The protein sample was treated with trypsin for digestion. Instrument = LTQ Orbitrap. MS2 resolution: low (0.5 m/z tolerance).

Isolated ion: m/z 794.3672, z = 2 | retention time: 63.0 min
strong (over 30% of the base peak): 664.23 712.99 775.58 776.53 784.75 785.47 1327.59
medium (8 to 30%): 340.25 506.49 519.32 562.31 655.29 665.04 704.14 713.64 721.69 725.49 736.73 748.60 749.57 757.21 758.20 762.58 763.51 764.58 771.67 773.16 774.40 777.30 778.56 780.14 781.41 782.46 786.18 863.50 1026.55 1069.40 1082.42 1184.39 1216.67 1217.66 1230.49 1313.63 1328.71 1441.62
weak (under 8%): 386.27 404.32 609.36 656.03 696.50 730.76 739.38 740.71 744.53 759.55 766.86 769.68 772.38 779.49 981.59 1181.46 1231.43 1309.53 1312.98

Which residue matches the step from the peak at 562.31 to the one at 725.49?
Observed 163.18, residue mass 163.06, matched to tyrosine (Y).

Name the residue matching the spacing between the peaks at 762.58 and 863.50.
Gap of 100.92 observed, consistent with residue mass 101.05 for threonine (T).

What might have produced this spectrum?
YPPGFYTGADDEKK [0.99]

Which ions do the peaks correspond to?
y_12: 1327.59
prec-H2O++: 785.47
y_13++: 712.99
y_12++: 664.23
y_12 13C: 1328.71
y_9: 1026.55
y_7: 762.58
y_11: 1230.49
b_10: 1069.40
y_8: 863.50
prec-NH3++: 786.18
y_4: 519.32
b_3-H2O: 340.25
b_11: 1184.39
b_6: 725.49
b_13: 1441.62
b_5: 562.31
b_12: 1313.63
y_12-H2O: 1309.53
y_3-H2O: 386.27
y_7-H2O: 744.53
y_11 13C: 1231.43
y_3: 404.32

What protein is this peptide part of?
NADPH-dependent aldose reductase GRE3 (GRE3, P38715), residues 125 to 138.

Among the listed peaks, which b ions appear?
b5, b6, b10, b11, b12 and b13.

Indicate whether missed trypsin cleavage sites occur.
1 altogether: after K13.

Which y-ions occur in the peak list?
y3, y4, y7, y8, y9, y11, y12 and y13.